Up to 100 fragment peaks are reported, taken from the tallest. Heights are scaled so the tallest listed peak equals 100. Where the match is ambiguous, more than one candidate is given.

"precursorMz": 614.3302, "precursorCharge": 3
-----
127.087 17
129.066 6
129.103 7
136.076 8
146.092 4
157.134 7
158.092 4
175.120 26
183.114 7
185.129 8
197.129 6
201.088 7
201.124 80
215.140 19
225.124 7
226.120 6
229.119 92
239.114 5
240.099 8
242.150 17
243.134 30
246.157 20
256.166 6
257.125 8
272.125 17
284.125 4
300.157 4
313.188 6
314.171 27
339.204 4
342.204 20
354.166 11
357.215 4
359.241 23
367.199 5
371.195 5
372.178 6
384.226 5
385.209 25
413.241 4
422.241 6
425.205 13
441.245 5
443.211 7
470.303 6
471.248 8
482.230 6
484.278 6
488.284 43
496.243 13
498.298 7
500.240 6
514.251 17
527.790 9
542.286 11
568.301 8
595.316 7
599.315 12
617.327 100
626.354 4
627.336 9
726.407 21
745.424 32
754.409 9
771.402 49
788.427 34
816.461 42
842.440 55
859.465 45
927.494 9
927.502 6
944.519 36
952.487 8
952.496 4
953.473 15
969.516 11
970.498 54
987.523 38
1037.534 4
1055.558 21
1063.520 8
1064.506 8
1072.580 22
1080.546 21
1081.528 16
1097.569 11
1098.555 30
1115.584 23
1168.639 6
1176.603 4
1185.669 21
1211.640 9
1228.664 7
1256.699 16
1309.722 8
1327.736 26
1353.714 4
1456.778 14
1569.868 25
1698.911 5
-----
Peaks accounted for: none
Likeliest peptide: not identified

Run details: The sample under study is from Enterobacter cloacae. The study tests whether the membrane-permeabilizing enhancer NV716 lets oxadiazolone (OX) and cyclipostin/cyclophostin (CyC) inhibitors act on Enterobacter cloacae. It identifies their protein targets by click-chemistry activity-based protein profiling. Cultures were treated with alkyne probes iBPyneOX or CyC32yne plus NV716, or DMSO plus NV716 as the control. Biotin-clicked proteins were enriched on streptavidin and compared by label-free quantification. Sample conditions: strain: ATCC 23355; material: cell lysate; extract: streptavidin enrichment of click-labelled proteins. The digest was prepared with trypsin. Data acquired on Q Exactive Plus. Peaks come from MaxQuant's processed lists, in which most multiply charged fragments are given as 1+.